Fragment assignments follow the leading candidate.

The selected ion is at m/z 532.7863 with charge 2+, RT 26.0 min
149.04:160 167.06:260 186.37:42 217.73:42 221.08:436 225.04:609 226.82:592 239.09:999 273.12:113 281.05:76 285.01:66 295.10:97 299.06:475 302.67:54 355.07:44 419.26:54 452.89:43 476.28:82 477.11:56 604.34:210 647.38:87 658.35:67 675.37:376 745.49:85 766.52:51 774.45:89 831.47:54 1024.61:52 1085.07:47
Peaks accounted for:
ion	m/z
b1+ +(+304.21)-N	419.26
b2+ +G	476.28
b3+ +Q	604.34
b4+ +A	675.37
b5+ +V	774.45
b6+ +G	831.47
y3-H2O+	273.12
b4-NH3+	658.35
a4+	647.38
Leading candidate: (+304.21)-NGQAVGTN (prob. 0.99)
Mods: a TMTpro tag on the N-terminus
Molecular formula: C37[13C]7H74N12[15N]2O16
Error: -0.2 ppm
Matched intensity: 21%
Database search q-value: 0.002
Precursor neutral mass: 1063.558 Da
Cleavage: one end was not made by the enzyme

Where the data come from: Enzyme: trypsin. Instrument | Orbitrap Fusion Lumos.